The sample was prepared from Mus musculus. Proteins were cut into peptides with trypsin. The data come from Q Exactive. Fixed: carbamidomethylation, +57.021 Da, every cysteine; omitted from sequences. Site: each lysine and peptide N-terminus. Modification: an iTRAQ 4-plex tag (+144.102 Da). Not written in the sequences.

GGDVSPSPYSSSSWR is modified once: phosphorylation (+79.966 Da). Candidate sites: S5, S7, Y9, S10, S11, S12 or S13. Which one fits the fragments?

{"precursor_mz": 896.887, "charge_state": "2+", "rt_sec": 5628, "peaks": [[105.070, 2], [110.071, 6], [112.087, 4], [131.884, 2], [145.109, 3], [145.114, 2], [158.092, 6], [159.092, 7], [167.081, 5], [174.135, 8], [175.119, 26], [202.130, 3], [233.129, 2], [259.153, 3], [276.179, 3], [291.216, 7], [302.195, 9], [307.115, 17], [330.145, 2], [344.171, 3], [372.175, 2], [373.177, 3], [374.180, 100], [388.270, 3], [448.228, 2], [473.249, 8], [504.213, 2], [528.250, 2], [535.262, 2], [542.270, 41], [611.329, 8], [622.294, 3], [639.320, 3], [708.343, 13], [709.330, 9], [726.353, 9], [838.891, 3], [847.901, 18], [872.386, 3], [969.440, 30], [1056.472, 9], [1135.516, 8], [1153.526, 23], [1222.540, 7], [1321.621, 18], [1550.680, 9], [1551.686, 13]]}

Ion(s) y9 at 1056.472 and y10 at 1153.526: match for S5, no match for S7. Judged by y8 at 969.440, y9 at 1056.472 and y10 at 1153.526, the fit is to S5 and not to Y9. Checked against y8 at 969.440, y9 at 1056.472 and y10 at 1153.526: S5 fits, no fit for S10. The site turns out to be S5: GGDVS[Phospho]PSPYSSSSWR.

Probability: 99%
Explained peaks: 175.119 [y1]; 448.228 [y3]; 535.262 [y4]; 622.294 [y5]; 709.330 [y6]; 872.386 [y7]; 969.440 [y8]; 1056.472 [y9]; 1153.526 [y10]; 202.130 [b1]; 259.153 [b2]; 374.180 [b3]; 473.249 [b4]; 158.092 [y1-NH3]; 344.171 [y2-NH3]; 1135.516 [y10-H2O]; 1222.540 [y11-H3PO4]; 1321.621 [y12-H3PO4]; 542.270 [b5-H3PO4]; 639.320 [b6-H3PO4]; 726.353 [b7-H3PO4]; 174.135 [a1]; 847.901 [precursor-H3PO4²⁺]; 112.087 [R-NH3 immonium]; 159.092 [W immonium]; 145.109 [intact tag]